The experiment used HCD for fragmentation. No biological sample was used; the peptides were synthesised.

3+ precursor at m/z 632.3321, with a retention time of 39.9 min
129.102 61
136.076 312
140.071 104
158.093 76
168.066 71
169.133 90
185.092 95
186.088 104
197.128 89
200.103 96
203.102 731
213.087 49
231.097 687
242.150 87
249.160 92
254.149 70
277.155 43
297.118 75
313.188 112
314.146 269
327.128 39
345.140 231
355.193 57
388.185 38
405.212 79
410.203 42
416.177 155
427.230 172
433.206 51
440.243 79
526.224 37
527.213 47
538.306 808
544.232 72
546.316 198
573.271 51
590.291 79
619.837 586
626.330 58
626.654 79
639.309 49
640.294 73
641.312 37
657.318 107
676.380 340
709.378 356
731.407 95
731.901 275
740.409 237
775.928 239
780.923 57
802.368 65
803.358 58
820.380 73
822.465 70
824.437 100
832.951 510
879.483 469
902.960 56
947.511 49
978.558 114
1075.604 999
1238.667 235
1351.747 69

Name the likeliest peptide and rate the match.
TENAQLYPVGIYGWRK
Estimated confidence: 0.99

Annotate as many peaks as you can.
1075.604 is y9 | 538.306 is y9^2 | 203.102 is a2 | 231.097 is b2 | 619.837 is y10^2 | 832.951 is y14^2 | 879.483 is y7 | 709.378 is y5 | 676.380 is y11^2 | 136.076 is immonium Y | 731.901 is y12-NH3^2 | 314.146 is int. NAQ | 775.928 is y13^2 | 740.409 is y12^2 | 1238.667 is y10 | 345.140 is b3 | 546.316 is y4 | 427.230 is int. NAQL | 416.177 is b4 | 978.558 is y8 | 313.188 is int. AQL | 657.318 is b6 | 186.088 is int. NA | 824.437 is y14-NH3^2 | 200.103 is int. AQ | 249.160 is int. LY-CO | 169.133 is int. PV-CO | 197.128 is int. PV | 242.150 is int. QL | 440.243 is y7^2 | 626.654 is precursor-NH3^3 | 405.212 is int. QLY | 158.093 is int. NA-CO | 640.294 is b6-NH3 | 820.380 is b7 | 544.232 is b5 | 254.149 is int. PVG | 822.465 is y6 | 1351.747 is y11 | 802.368 is b7-H2O | 129.102 is y1-H2O | 626.330 is precursor-H2O^3 | 803.358 is b7-NH3 | 355.193 is y5^2 | 213.087 is b2-H2O | 639.309 is b6-H2O | 527.213 is b5-NH3 | 277.155 is int. LY | 327.128 is b3-H2O | 388.185 is a4 | 526.224 is b5-H2O

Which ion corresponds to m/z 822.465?
Identity of m/z 822.465: y6 - the last 6 residues (IYGWRK), charge 1+.

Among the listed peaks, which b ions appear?
b2, b3, b4, b5, b6 and b7.

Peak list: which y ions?
y4, y5, y6, y7, y8, y9, y10, y11, y12, y13 and y14.